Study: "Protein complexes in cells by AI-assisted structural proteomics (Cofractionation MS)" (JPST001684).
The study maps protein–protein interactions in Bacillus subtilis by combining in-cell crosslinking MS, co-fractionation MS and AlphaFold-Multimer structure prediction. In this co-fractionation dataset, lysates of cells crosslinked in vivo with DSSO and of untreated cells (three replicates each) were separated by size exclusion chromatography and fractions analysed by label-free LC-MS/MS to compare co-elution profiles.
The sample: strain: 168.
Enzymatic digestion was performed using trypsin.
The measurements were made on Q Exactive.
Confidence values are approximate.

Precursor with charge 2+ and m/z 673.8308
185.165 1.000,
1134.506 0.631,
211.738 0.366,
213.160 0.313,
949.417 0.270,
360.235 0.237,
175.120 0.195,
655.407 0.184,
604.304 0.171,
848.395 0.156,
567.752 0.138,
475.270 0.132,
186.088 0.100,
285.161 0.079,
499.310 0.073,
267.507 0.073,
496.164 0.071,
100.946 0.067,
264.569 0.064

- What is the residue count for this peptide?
  Residues: 12.

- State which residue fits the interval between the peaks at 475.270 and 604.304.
  gap=129.034; residue=glutamate (E); residue mass=129.043

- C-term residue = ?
  The residue is arginine (R).

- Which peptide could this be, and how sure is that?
  1. LVGQTEDEN[Deamidated]GKR: 99%

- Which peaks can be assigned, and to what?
  y1 at 175.120, a2 at 185.165, int. GQ at 186.088, b2 at 213.160, y3 at 360.235, y4 at 475.270, y10 2+ at 567.752, y5 at 604.304, y8 at 949.417, y10 at 1134.506